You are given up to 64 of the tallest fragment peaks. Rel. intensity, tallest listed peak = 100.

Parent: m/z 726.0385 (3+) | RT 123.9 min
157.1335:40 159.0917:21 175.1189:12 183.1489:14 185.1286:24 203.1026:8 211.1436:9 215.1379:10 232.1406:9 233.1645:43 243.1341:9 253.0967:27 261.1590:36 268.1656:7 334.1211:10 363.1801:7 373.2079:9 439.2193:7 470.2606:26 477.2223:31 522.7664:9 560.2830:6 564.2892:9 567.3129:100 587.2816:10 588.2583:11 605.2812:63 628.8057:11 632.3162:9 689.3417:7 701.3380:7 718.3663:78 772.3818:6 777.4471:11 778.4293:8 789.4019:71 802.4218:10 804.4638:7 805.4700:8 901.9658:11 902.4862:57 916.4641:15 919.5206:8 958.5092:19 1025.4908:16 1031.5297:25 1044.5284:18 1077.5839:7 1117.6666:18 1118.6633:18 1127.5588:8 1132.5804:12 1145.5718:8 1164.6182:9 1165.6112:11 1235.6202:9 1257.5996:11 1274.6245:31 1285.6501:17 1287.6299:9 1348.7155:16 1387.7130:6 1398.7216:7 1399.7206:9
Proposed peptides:
- ALFYHGLNQTELALQNMGR (99%)
Modifications: none
Elemental formula: C96H150N28O28S
Share of listed intensity explained: 60%
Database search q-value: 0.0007
Stretches of unproven order: A1-L2, F3-H5
Assigned peaks:
mz,ion
175.12,y1
232.14,y2
363.18,y3
477.22,y4
605.28,y5
718.37,y6
789.40,y7
902.49,y8
1031.53,y9
1132.58,y10
185.13,b2
632.32,b5
689.34,b6
802.42,b7
916.46,b8
1044.53,b9
522.77,b9++
1145.57,b10
1274.62,b11
1387.71,b12
588.26,y5-NH3
701.34,y6-NH3
772.38,y7-NH3
1127.56,b10-H2O
564.29,b10-H2O++
1257.60,b11-NH3
628.81,b11-H2O++
157.13,a2
215.14,EL-CO internal
233.16,LF-CO internal
243.13,EL internal
261.16,LF internal

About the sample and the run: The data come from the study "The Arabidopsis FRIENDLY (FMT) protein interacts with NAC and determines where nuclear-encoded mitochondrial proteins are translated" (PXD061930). Material from Arabidopsis thaliana was analysed. Conditions of this sample: material: seedlings; time: 8 days growth, 6 h biotin labelling; medium: liquid medium; extract: streptavidin-purified biotinylated proteins, on-bead trypsin digest. The digesting enzyme was trypsin. Spectra from Q Exactive Plus.